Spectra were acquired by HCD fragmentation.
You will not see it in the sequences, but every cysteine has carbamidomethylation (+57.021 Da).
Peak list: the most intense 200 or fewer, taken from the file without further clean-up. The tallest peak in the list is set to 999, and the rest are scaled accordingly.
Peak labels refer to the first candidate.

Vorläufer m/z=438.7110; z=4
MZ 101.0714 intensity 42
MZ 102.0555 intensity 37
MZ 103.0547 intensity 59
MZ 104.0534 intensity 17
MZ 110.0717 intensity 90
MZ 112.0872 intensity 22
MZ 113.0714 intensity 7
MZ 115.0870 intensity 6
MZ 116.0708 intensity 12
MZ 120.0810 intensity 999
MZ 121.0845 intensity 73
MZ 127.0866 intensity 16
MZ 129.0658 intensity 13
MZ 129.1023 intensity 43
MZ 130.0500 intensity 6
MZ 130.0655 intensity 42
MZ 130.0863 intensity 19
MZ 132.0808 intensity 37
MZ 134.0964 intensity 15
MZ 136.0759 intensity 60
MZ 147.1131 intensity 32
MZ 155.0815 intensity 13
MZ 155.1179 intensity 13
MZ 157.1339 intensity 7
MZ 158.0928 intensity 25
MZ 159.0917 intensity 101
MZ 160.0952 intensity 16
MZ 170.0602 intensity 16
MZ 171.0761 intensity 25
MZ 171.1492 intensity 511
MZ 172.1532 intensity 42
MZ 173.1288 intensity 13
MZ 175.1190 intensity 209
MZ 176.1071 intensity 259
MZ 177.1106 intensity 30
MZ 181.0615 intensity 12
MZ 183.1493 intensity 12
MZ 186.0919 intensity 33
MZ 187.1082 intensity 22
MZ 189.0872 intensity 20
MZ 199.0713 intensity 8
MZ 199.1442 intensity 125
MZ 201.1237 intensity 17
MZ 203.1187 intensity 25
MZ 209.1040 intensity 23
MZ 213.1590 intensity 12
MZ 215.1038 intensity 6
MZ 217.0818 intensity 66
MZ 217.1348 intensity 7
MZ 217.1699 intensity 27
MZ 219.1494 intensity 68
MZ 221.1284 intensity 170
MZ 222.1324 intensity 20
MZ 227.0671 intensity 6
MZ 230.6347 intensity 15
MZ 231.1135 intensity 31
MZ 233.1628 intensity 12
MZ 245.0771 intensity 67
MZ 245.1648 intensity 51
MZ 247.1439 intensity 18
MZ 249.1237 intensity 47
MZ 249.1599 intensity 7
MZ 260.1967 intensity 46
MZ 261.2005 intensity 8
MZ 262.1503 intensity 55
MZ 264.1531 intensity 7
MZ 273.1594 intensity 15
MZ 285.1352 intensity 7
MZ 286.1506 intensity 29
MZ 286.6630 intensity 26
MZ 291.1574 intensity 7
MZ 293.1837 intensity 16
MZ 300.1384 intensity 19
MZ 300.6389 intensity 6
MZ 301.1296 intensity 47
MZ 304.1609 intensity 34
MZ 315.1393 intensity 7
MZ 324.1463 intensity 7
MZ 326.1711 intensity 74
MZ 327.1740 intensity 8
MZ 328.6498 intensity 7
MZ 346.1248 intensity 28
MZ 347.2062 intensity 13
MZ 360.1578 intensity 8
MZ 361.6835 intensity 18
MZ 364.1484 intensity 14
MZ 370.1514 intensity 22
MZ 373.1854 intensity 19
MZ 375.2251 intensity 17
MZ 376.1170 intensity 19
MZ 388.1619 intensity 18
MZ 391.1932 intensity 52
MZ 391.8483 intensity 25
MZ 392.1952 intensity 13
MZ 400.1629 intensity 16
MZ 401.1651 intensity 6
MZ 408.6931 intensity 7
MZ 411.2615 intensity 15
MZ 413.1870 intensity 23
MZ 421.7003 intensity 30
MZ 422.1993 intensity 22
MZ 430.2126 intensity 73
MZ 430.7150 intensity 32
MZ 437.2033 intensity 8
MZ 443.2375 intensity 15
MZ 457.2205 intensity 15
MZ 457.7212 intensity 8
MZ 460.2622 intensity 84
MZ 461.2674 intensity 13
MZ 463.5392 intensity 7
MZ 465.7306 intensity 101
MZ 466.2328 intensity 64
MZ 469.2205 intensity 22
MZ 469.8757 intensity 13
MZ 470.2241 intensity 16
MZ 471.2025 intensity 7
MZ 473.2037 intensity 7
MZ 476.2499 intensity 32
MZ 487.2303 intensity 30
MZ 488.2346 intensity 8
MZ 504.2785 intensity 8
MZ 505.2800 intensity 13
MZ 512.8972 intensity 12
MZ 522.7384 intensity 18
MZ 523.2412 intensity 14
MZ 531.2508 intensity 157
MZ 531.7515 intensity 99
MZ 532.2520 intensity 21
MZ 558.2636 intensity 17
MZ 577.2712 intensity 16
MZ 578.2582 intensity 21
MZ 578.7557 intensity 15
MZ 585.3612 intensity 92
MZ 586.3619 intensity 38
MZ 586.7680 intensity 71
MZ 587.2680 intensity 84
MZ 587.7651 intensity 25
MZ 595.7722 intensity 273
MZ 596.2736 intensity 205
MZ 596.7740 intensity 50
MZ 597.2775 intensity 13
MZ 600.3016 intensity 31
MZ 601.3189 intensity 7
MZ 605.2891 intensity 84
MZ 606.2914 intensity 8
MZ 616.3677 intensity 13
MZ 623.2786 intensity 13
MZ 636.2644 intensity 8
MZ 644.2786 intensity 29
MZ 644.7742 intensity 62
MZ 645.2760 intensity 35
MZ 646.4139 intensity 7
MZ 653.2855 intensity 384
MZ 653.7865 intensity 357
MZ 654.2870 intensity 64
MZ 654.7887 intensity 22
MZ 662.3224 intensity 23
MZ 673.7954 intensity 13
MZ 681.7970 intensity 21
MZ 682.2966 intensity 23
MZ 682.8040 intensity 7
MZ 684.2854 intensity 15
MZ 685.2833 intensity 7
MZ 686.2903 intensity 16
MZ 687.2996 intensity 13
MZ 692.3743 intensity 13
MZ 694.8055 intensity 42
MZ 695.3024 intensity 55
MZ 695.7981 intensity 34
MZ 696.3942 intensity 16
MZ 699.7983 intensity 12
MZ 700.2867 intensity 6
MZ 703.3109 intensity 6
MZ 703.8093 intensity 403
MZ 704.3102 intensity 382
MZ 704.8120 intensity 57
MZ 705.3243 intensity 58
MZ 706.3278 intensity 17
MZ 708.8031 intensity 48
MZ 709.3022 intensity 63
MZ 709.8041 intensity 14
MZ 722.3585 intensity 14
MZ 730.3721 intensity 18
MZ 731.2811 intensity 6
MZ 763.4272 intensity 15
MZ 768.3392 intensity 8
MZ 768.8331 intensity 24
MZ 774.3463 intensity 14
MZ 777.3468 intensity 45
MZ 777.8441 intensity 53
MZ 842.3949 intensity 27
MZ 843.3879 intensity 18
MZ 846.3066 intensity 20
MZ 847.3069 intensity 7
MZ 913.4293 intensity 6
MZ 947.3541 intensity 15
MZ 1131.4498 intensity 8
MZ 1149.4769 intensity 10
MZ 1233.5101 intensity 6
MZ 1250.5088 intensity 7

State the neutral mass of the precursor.
1750.815 Da = 4 × (m/z − 1.00728).

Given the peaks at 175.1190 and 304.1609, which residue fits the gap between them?
The gap is 129.0419, which matches glutamate (E), residue mass 129.0426.

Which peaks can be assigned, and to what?
102.0555 (immonium E), 104.0534 (immonium M), 110.0717 (immonium H), 112.0872 (immonium R-NH3), 120.0810 (immonium F), 121.0845 (immonium F iso1), 158.0928 (y1-NH3), 171.1492 (a2), 172.1532 (a2 iso1), 175.1190 (y1), 189.0872 (TD-CO internal), 199.0713 (TD-H2O internal), 199.1442 (b2), 209.1040 (AH internal), 217.0818 (TD internal), 219.1494 (VF-CO internal), 221.1284 (FT-CO internal), 222.1324 (FT-CO internal iso1), 227.0671 (DE-H2O internal), 230.6347 (y3++), 231.1135 (FT-H2O internal), 245.0771 (DE internal), 247.1439 (VF internal), 249.1237 (FT internal), 285.1352 (HF internal), 286.1506 (y2-H2O), 304.1609 (y2), 346.1248 (TDE internal), 361.6835 (y5++), 364.1484 (FTD internal), 376.1170 (DEM internal), 400.1629 (HFD internal), 401.1651 (HFD internal iso1), 421.7003 (y6-NH3++), 422.1993 (y6-NH3++ iso1), 430.2126 (y6++), 430.7150 (y6++ iso1), 443.2375 (y3-NH3), 457.2205 (y7-NH3++), 457.7212 (y7-NH3++ iso1), 460.2622 (y3), 461.2674 (y3 iso1), 465.7306 (y7++), 466.2328 (y7++ iso1), 522.7384 (y8-NH3++), 523.2412 (y8-NH3++ iso1), 531.2508 (y8++), 531.7515 (y8++ iso1), 532.2520 (y8++ iso2), 558.2636 (y4-NH3), 586.7680 (y9-H2O++), 587.2680 (y9-H2O++ iso1), 587.7651 (y9-H2O++ iso2), 595.7722 (y9++), 596.2736 (y9++ iso1), 596.7740 (y9++ iso2), 597.2775 (y9++ iso3), 644.2786 (y10-H2O++), 644.7742 (y10-NH3++), 645.2760 (y10-NH3++ iso1), 653.2855 (y10++), 653.7865 (y10++ iso1), 654.2870 (y10++ iso2), 654.7887 (y10++ iso3), 694.8055 (y11-H2O++), 695.3024 (y11-NH3++), 695.7981 (y11-NH3++ iso1), 703.8093 (y11++), 704.3102 (y11++ iso1), 704.8120 (y11++ iso2), 705.3243 (y5-NH3), 706.3278 (y5-NH3 iso1), 722.3585 (y5), 768.3392 (y12-H2O++), 768.8331 (y12-NH3++), 777.3468 (y12++), 777.8441 (y12++ iso1), 842.3949 (y6-NH3), 913.4293 (y7-NH3)

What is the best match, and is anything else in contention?
#1 VVFTDEMAHFDRER | almost certain

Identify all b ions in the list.
b2.

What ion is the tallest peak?
m/z 120.0810, ion immonium F, the immonium ion of phenylalanine.

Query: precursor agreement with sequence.
Error in ppm: +3.0 (calculated m/z 438.7097).